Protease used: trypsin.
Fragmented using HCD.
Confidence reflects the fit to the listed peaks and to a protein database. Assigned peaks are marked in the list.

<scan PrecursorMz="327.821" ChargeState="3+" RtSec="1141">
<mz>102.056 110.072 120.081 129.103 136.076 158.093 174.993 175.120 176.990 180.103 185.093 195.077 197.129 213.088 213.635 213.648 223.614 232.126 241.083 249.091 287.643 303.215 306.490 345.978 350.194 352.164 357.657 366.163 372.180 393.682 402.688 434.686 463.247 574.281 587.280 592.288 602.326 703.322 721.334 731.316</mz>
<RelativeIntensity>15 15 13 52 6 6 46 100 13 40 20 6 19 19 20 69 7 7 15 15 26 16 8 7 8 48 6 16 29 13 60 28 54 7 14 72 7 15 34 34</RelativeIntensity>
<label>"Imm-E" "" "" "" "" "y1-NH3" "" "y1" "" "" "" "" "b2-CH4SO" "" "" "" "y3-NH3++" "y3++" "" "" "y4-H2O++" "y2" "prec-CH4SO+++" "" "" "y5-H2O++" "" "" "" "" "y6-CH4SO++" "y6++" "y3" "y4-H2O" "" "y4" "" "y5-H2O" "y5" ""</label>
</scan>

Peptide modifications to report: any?
Yes, it is modified: oxidation on M2 and carbamidomethylation on C5.

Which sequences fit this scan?
LM[Oxidation]EEC[Carbamidomethyl]KR - 98%

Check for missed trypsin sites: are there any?
Yes, 1: after K6.

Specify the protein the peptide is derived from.
Vesicle-associated membrane protein-associated protein A (VAPA, Q9P0L0, Homo sapiens), residues 175 to 181; it is shared, with other genes numbering 1.